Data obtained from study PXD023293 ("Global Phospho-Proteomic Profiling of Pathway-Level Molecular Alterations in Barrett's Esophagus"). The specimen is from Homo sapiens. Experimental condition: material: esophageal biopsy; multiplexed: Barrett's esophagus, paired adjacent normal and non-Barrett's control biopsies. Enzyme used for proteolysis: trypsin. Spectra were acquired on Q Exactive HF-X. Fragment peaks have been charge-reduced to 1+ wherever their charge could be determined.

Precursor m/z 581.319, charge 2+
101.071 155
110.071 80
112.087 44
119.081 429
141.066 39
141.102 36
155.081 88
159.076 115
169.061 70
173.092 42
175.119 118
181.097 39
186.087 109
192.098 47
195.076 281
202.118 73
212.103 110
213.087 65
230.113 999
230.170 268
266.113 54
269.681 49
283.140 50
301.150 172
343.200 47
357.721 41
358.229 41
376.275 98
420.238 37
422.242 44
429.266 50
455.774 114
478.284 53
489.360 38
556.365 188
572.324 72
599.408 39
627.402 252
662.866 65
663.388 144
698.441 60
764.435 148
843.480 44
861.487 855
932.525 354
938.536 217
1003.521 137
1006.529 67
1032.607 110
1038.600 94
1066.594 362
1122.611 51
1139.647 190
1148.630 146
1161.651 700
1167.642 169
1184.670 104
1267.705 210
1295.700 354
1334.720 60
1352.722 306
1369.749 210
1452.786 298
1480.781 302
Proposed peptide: TQAPTK(tmt)ASE (very high, 98%)
Chemical formula: C46[13C]4H85N12[15N]O18 | Share of listed intensity explained: 38% | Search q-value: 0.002 | Protein match: Large ribosomal subunit protein eL29 (RPL29, P47914) | Residues: 151-159 | Protein's organism: Homo sapiens | Order not fixed by the main ion series: T1-Q2, K6-E9
Fragment assignments: 230.11 b2; 861.49 y6; 932.53 y7; 230.17 whole tag; 627.40 int(APTK(tmt)); 556.37 int(PTK(tmt)); 301.15 b3; 101.07 immonium Q; 764.44 y5; 663.39 y4; 212.10 b2-H2O; 202.12 a2; 213.09 b2-NH3; 283.14 b3-H2O; 422.24 y6-H2O²⁺; 843.48 y6-H2O